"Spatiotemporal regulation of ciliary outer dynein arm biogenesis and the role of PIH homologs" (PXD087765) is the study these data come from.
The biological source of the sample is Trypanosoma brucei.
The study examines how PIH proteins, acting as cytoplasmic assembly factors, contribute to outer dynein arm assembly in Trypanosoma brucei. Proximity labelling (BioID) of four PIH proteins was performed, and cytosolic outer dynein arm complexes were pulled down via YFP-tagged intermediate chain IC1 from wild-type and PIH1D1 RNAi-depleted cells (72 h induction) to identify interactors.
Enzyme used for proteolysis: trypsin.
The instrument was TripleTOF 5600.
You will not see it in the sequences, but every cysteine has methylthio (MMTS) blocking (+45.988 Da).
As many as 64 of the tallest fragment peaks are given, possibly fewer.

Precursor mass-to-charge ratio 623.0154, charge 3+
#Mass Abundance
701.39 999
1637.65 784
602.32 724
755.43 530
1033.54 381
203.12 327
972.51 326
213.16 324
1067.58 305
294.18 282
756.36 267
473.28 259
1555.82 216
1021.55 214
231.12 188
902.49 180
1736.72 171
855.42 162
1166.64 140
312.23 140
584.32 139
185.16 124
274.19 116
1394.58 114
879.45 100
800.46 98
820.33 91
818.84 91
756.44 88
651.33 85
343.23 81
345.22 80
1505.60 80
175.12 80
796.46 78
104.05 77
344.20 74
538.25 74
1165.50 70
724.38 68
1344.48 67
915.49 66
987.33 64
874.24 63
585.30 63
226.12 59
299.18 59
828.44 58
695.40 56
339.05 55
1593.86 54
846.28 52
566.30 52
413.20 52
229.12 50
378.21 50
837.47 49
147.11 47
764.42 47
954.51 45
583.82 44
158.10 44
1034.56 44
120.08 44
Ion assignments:
- y(1), 175.12
- y(2), 274.19
- y(3), 345.22
- y(4), 473.28
- y(5), 602.32
- y(6), 701.39
- y(7), 800.46
- y(8), 915.49
- y(9), 972.51
- y(15), 1555.82
- b(2), 213.16
- b(3), 312.23
- b(7), 695.40
- b(8), 796.46
- b(11), 1067.58
- b(12), 1166.64
- b(16), 1593.86
- y(1)-NH3, 158.10
- y(5)-H2O, 584.32
- y(5)-NH3, 585.30
- y(9)-H2O, 954.51
- a(2), 185.16
- internal PQ, 226.12
- internal VE, 229.12
Call: LVVPQGTTVGDVVEQAVR
Probability correct: 99%
Molecular formula: C81H139N23O27
Matched intensity: 46%
Protein match: Ubiquitin carboxyl-terminal hydrolase, putative (Tb09.160.4020, Q38F03)
Stretches of unproven order: L1-V2, P4-T7